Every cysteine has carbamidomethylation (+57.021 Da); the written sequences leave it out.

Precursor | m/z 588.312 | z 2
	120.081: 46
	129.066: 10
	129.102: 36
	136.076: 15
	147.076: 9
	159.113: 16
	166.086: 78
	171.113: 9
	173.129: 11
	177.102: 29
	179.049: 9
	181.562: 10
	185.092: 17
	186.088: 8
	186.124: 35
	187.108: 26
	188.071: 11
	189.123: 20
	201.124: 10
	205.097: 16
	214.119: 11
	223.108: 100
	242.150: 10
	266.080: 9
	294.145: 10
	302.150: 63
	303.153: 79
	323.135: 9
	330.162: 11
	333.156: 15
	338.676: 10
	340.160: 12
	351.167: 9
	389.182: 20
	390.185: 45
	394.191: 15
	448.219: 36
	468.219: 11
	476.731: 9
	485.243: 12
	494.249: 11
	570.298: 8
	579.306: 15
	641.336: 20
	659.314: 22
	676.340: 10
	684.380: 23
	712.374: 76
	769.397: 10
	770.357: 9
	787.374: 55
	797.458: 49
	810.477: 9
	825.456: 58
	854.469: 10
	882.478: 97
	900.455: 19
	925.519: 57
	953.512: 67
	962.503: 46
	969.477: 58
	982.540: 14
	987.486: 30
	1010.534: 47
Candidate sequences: {"NVAREAALGAGF": 0.99}
Modified residues: none | Calculated mass: 1174.6095 Da | Protein's organism: Homo sapiens | Measured neutral mass: 1174.609 Da | Termini: one end was not made by the enzyme | Residues whose order the peaks leave open: N1-V2, A3-E5
Fragment assignments:
| m/z | ion |
|---|---|
| 166.086 | y1 +F |
| 223.108 | y2 +G |
| 294.145 | y3 +A |
| 351.167 | y4 +G |
| 962.503 | y10 |
| 214.119 | b2 +NV |
| 570.298 | b5 +ARE |
| 641.336 | b6 +A |
| 712.374 | b7 +A |
| 825.456 | b8 +L |
| 882.478 | b9 +G |
| 953.512 | b10 +A |
| 1010.534 | b11 +G |
| 205.097 | y2-H2O |
| 333.156 | y4-H2O |
| 186.124 | a2 |
| 684.380 | a7 |
| 797.458 | a8 |
| 925.519 | a10 |
| 982.540 | a11 |
| 579.306 | precursor-H2O++ |
| 129.066 | internal-GA |
| 171.113 | internal-VA |
| 186.088 | internal-GAG |
| 242.150 | internal-ALG |
| 120.081 | immonium F |

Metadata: The sample originates from Homo sapiens. Enzymatic digestion was performed using chymotrypsin. Note that the data were acquired on Orbitrap Eclipse with HCD fragmentation.